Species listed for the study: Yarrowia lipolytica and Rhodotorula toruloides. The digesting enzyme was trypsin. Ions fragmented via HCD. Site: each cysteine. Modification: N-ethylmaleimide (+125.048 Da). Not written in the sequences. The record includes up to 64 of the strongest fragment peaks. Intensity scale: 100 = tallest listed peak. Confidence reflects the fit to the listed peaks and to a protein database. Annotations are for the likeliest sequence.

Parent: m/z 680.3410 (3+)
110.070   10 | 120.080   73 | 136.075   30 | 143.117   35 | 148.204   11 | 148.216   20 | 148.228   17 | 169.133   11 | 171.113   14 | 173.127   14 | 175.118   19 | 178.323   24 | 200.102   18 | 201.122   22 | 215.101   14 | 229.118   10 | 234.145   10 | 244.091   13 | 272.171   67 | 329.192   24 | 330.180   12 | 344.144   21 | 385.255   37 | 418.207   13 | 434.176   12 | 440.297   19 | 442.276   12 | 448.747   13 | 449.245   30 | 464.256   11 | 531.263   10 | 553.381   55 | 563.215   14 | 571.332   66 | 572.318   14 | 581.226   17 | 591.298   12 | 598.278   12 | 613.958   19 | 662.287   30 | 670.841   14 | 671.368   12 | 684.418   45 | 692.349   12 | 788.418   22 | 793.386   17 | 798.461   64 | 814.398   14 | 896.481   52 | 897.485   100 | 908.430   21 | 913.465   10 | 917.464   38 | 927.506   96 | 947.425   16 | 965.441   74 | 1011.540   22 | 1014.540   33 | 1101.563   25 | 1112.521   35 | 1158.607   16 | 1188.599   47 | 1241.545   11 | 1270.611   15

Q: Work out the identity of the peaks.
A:
234.145 y2
591.298 y5
692.349 y6
793.386 y7
908.430 y8
965.441 y9
1112.521 y10
1241.545 y11
440.297 b4
553.381 b5
684.418 b6
798.461 b7
927.506 b8
464.256 b8 2+
947.425 y9-H2O
120.080 imm. F

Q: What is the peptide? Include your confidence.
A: RIAVIMNEFGDTTDIESK, 99%